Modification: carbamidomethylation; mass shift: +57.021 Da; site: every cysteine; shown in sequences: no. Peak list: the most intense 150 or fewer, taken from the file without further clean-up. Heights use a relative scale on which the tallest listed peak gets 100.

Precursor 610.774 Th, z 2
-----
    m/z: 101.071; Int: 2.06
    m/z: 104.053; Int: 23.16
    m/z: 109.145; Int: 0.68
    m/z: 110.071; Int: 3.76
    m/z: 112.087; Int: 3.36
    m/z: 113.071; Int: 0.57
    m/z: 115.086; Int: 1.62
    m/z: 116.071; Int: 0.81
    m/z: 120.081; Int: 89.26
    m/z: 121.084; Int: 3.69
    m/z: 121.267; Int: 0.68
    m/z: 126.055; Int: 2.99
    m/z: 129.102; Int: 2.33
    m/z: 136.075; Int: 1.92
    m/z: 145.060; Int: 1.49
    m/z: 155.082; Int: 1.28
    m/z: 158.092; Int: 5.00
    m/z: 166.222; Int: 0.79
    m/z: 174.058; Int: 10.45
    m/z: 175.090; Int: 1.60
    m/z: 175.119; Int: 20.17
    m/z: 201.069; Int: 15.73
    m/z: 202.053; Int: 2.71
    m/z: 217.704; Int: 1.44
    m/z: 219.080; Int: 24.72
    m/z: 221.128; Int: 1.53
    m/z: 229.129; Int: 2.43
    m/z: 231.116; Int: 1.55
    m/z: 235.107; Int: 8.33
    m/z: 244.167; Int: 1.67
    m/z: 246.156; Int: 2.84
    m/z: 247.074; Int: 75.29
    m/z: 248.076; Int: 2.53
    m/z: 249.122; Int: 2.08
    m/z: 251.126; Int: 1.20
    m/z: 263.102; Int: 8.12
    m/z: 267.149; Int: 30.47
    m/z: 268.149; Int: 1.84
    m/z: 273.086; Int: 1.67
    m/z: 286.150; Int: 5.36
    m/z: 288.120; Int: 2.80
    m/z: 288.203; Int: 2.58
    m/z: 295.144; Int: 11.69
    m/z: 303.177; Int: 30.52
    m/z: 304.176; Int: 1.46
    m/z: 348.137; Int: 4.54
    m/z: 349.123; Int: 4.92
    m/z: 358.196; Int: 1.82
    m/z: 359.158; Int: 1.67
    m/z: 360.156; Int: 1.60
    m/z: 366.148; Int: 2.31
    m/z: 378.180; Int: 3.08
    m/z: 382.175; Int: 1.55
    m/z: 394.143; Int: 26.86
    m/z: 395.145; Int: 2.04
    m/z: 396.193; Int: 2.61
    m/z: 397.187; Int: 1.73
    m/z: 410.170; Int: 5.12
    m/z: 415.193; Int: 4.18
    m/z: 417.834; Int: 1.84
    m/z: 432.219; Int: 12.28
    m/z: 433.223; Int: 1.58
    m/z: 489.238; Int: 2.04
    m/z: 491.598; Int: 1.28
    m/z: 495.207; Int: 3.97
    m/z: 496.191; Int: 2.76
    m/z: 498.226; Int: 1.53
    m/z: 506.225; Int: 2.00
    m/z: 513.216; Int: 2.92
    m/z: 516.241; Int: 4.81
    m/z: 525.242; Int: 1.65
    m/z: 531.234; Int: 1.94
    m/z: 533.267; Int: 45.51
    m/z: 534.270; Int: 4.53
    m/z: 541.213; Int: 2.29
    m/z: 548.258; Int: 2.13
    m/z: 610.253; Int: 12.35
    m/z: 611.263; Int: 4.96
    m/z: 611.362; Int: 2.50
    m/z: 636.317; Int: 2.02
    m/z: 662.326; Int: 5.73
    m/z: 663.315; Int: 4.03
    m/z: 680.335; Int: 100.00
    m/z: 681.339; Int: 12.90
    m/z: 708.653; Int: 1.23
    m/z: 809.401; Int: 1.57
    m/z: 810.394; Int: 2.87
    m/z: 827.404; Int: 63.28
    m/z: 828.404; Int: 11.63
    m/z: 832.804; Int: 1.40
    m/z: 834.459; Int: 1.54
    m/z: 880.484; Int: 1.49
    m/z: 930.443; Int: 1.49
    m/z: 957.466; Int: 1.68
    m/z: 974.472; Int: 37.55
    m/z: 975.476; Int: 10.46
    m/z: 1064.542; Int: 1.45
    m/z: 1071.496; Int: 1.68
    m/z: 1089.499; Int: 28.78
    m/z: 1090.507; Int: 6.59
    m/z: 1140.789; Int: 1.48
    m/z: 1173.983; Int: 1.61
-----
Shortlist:
* MDFFFTEGAR (0.99)
Calculated monoisotopic mass: 1219.5332 Da
Cleavages seen: 9 of 9
Precursor neutral mass: 1219.533 Da
Stretches of unproven order: none
Labelled peaks:
175.119 → y1
246.156 → y2
303.177 → y3
432.219 → y4
533.267 → y5
680.335 → y6
827.404 → y7
974.472 → y8
1089.499 → y9
247.074 → b2
394.143 → b3
541.213 → b4
158.092 → y1-NH3
229.129 → y2-NH3
286.150 → y3-NH3
415.193 → y4-NH3
516.241 → y5-NH3
662.326 → y6-H2O
663.315 → y6-NH3
1071.496 → y9-H2O
219.080 → a2
366.148 → a3
513.216 → a4
221.128 → int(FT-CO)
235.107 → int(DF-CO)
249.122 → int(FT)
263.102 → int(DF)
267.149 → int(FF-CO)
288.120 → int(TEG)
295.144 → int(FF)
359.158 → int(TEGA)
378.180 → int(FFT-H2O)
396.193 → int(FFT)
410.170 → int(DFF)
104.053 → immonium M
112.087 → immonium R-NH3
120.081 → immonium F
121.084 → immonium F M+1
248.076 → b2 M+1
395.145 → b3 M+1
433.223 → y4 M+1
534.270 → y5 M+1
681.339 → y6 M+1
828.404 → y7 M+1
975.476 → y8 M+1
1090.507 → y9 M+1

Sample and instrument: Recorded for this sample: run type: standard. The fragmentation method was HCD. The sample consists of synthetic peptides.